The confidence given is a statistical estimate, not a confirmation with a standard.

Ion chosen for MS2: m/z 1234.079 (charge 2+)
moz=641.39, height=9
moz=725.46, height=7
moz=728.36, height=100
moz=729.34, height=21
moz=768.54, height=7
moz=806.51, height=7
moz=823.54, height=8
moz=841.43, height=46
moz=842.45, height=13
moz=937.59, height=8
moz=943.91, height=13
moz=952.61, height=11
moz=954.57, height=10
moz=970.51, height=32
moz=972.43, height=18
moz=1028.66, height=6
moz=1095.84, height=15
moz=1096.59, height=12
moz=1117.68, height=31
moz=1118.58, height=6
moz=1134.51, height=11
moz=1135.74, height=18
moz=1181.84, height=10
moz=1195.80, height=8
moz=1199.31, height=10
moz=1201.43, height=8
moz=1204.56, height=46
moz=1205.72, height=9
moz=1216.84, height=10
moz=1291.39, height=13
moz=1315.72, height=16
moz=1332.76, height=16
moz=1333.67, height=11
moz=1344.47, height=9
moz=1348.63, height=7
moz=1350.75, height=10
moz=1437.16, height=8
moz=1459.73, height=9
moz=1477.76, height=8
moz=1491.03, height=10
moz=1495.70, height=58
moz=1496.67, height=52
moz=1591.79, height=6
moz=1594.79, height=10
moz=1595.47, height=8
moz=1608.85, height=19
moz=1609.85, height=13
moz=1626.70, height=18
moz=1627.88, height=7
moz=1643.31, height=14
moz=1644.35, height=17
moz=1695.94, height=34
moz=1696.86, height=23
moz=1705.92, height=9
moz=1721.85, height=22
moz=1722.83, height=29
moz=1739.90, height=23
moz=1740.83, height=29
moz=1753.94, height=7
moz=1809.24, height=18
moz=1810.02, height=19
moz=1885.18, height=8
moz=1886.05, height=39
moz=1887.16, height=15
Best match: TNQDTVLSIYQSFELPEDDSR(+10) (confidence 99%)
PTMs: a heavy SILAC label on R21
Formula: C99[13C]6H161N23[15N]4O41
Calculated mass: 2466.1426 Da
Explained intensity: 63%
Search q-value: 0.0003
Precursor neutral mass: 2466.143 Da
Order not fixed by the main ion series: T1-L7, P16-R21
Interpreted peaks: 728.36 [y6] | 841.43 [y7] | 970.51 [y8] | 1117.68 [y9] | 1204.56 [y10] | 1495.70 [y12] | 1608.85 [y13] | 1695.94 [y14] | 972.43 [b9] | 1135.74 [b10] | 1350.75 [b12] | 1626.70 [b14] | 1739.90 [b15] | 1315.72 [y11-17] | 1477.76 [y12-18] | 1591.79 [y13-17] | 641.39 [b6-18] | 1721.85 [b15-18] | 1722.83 [b15-17] | 954.57 [b9-18 or y16^2] | 1332.76 [y11 or b12-18] | 729.34 [y6 isotope] | 1205.72 [y10 isotope] | 1496.67 [y12 isotope] | 1627.88 [b14 isotope] | 1696.86 [y14 isotope] | 1740.83 [b15 isotope]

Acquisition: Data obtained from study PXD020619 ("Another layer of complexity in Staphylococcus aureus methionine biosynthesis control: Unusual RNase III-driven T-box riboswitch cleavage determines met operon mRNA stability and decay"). Biological source: Staphylococcus aureus subsp. aureus str. Newman. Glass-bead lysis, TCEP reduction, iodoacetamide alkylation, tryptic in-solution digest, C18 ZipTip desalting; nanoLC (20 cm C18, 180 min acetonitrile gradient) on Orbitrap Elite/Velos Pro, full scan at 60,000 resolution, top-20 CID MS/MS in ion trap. The sample: strain: Newman; material: cells; medium: chemically defined medium without methionine; treatment: methionine addition after methionine deprivation; dose: 10 mM methionine. The digesting enzyme was trypsin. Fragment masses are of low resolution, good to about 0.5 m/z.